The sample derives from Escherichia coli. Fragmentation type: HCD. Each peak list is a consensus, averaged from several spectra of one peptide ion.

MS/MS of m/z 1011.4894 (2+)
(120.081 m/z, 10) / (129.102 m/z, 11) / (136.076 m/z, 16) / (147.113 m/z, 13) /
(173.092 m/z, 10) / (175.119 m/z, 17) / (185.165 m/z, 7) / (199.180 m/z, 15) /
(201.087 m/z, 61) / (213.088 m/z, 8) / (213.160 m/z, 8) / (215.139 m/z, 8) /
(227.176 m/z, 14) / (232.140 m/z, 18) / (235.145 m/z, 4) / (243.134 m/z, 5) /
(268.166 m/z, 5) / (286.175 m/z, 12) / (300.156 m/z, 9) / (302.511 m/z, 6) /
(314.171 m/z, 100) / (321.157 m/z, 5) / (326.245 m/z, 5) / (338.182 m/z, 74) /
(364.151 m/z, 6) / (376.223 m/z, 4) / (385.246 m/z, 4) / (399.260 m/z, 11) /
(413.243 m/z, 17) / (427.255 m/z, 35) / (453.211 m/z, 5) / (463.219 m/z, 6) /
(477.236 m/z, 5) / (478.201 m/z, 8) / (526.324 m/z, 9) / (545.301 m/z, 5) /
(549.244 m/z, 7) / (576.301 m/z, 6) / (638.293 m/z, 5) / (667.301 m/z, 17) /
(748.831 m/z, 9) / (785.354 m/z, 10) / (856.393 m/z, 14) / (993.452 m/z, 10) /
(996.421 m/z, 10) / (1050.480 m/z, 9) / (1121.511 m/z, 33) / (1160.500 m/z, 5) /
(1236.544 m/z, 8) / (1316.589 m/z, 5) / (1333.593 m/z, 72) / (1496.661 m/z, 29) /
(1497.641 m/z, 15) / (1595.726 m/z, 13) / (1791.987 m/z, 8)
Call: AEIIVYPDAGHAFNADYR
Posterior probability: 0.99
Share of listed intensity explained: 83%
Bonds covered: 15 of 17
Protein match: Putative carboxymethylenebutenolidase (ysgA, P56262)
Organism: Escherichia coli
Matched peaks: b3+ 314.171; y2+ 338.182; y12+ 1333.593; b2+ 201.087; b4+ 427.255; y10+ 1121.511; y13+ 1496.661; y1+ 175.119; y12++ 667.301; imm(Y) 136.076; II-CO internal 199.180; y13+ M+1 1497.641; y7+ 856.393; II internal 227.176; y14+ 1595.726; a3+ 286.175; a4+ 399.260; y8+ 993.452; y6+ 785.354; imm(F) 120.081; a2+ 173.092; y9+ 1050.480; y13++ 748.831; b5+ 526.324; EI-CO internal 215.139; PD internal 213.088; y11+ 1236.544; IV internal 213.160; PDAGH internal 478.201; PDAGHA internal 549.244; IV-CO internal 185.165; y5+ 638.293; y2-NH3+ 321.157; EI internal 243.134; IIV internal 326.245; y3+ 453.211; IVY internal 376.223